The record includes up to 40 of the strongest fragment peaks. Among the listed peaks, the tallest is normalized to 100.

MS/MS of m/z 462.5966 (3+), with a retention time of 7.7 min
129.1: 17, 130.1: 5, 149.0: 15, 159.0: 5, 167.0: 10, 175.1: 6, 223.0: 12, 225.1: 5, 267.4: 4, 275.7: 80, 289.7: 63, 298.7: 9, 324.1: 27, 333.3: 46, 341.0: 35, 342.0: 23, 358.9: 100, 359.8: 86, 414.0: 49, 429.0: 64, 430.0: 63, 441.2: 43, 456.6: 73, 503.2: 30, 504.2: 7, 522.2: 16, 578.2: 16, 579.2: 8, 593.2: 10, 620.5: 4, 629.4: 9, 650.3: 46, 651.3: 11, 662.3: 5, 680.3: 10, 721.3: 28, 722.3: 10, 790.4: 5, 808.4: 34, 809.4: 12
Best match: NRGLHSAFTVRK (confidence 99%)
Formula: C60H100N22O16 | Precursor error: -0.6 ppm | Bonds covered: 6 of 11 | Observed mass: 1384.768 Da | Residues the ladder does not order: N1-L4, T9-R11
Peaks accounted for:
ion	m/z
y1-H2O	129.1
b5++	289.7
b6-H2O++	324.1
b6++	333.3
b11+++	414.0
b4	441.2
precursor-H2O+++	456.6
y4	503.2
y4 13C	504.2
b5	578.2
b5 13C	579.2
b11++	620.5
y5	650.3
y5 13C	651.3
y6	721.3
y6 13C	722.3
y7-H2O	790.4
y7	808.4
y7 13C	809.4

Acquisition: Protein cleavage by trypsin. Precursors were fragmented using HCD; instrument: Orbitrap Fusion. MS2 resolution: low (0.5 m/z tolerance).